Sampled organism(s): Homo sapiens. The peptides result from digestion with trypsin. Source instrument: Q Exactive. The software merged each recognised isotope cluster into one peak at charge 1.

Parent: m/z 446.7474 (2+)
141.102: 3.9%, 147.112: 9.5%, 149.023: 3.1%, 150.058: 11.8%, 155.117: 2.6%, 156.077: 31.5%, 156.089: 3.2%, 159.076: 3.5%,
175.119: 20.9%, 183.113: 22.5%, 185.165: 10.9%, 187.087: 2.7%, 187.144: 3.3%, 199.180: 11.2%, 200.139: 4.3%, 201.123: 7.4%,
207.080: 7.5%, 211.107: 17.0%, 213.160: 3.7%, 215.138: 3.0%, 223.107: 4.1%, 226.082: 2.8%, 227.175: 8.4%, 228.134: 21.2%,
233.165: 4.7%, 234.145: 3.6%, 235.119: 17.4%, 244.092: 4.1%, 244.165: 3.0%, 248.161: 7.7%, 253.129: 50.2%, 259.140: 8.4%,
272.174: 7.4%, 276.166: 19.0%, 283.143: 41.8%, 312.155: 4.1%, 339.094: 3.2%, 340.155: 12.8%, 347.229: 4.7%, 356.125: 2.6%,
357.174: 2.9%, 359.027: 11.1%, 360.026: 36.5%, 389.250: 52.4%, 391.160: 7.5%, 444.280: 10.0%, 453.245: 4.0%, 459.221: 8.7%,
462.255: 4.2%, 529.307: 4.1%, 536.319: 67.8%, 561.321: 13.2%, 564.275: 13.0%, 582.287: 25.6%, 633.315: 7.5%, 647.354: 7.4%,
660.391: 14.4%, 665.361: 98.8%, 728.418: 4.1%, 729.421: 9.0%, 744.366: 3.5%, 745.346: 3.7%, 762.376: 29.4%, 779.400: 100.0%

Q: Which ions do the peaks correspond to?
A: 175.119 y1, 187.144 internal-LT-28, 200.139 a2, 211.107 b2-17, 215.138 internal-LT, 226.082 internal-NE-18, 228.134 b2, 244.092 internal-NE, 259.140 y2-17, 276.166 y2, 357.174 b3, 389.250 y3, 391.160 internal-NEF, 536.319 y4, 647.354 y5-18, 665.361 y5, 762.376 y6-17, 779.400 y6

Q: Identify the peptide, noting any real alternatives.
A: LNEFLTR 0.99

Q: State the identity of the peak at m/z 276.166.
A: m/z 276.166: y2, the last 2 residues (TR), charge 1+.

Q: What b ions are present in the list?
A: b2 and b3.

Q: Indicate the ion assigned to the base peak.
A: The peak at m/z 779.400 comes from y6, that is, the last 6 residues (NEFLTR), charge 1+.

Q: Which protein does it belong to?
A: Small ribosomal subunit protein uS3 (RPS3, P23396), residues 21 to 27.